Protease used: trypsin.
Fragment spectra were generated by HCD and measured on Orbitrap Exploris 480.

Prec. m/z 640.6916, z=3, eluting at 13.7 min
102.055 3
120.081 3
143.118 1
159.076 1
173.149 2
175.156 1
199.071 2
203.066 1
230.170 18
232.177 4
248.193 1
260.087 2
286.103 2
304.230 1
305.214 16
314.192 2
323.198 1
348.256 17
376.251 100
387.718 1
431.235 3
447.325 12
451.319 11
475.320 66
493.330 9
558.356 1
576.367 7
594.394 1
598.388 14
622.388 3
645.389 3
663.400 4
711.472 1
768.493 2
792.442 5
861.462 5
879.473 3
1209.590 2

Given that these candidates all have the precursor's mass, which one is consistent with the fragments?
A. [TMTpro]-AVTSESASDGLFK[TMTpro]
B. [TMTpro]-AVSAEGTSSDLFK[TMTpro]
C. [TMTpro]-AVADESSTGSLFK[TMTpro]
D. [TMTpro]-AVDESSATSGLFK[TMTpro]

Candidate A. The b and y ion matches total 11 for A, 6 for B, 6 for C and 7 for D.

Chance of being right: 99%
Marked peaks:
E immonium	102.055
F immonium	120.081
internal SA	159.076
internal SD	203.066
internal SDG	260.087
intact tag	305.214
a1	348.256
b1	376.251
a2	447.325
y1	451.319
b2	475.320
b3-H2O	558.356
b3	576.367
y2	598.388
b4-H2O	645.389
b4	663.400
y3	711.472
y4	768.493
b5	792.442
b6-H2O	861.462
b6	879.473
b10	1209.590